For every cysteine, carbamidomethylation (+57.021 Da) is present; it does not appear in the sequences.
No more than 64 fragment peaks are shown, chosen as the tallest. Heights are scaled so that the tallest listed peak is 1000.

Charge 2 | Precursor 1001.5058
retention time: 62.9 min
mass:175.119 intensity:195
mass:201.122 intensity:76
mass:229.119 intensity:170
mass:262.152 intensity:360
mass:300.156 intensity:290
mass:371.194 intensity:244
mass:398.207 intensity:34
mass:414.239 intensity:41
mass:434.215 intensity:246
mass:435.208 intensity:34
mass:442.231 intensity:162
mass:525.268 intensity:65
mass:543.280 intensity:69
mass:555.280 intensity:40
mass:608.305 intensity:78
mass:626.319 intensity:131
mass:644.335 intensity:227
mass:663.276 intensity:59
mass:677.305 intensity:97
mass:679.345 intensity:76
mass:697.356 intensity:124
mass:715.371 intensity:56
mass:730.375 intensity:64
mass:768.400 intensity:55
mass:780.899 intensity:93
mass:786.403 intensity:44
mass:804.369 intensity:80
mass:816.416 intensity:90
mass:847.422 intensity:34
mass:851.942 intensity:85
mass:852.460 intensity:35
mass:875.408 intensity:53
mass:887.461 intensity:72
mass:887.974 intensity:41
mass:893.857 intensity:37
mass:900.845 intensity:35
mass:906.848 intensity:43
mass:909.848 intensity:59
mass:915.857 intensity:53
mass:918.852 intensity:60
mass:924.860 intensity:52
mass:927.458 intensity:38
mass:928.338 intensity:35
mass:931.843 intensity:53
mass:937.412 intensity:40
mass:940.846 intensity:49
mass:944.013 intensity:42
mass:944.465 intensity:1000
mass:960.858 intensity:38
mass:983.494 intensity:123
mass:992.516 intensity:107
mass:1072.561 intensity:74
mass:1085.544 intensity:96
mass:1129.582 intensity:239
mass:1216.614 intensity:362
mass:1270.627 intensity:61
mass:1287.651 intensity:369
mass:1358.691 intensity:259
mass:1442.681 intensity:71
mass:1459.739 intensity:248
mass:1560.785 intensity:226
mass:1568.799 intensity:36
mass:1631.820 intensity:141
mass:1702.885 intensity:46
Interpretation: DLAAATTAASGKPGLGADMQR 99%
Modifications: none
Formula: C82H140N26O30S
Precursor error: +1.1 ppm
Explained intensity: 74%
Bond coverage: 14 of 20
Measured neutral mass: 2000.997 Da
Assigned peaks: y1 175.119, y3 434.215, y6 677.305, y9 944.465, y10 1072.561, y11 1129.582, y12 1216.614, y13 1287.651, y14 1358.691, y15 1459.739, y15^2+ 730.375, y16 1560.785, y16^2+ 780.899, y17 1631.820, y17^2+ 816.416, y18^2+ 851.942, y19^2+ 887.461, b2 229.119, b3 300.156, b4 371.194, b5 442.231, b6 543.280, b7 644.335, b8 715.371, b9 786.403, b18 1568.799, y13-17 1270.627, b6-18 525.268, b7-18 626.319, b8-18 697.356, b9-18 768.400, a2 201.122, a5 414.239

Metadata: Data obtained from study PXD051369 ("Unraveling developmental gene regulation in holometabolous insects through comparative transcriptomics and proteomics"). The sample was taken from Bombyx mori. Developmental time course of the silkworm Bombyx mori covering egg, larval, pupal and adult stages, profiled by paired proteomics and 3' RNA-seq from the same whole-animal samples. Five pooled replicates per timepoint were measured by label-free single-shot proteomics to characterise stage-specific protein dynamics and compare them with transcripts and with Drosophila melanogaster. Sample details: material: whole animal; time: pupa, day 3 post-pupation; stage: pupa. For digestion, trypsin was used. For these measurements the instrument was Orbitrap Exploris 480 and fragmentation was done by HCD.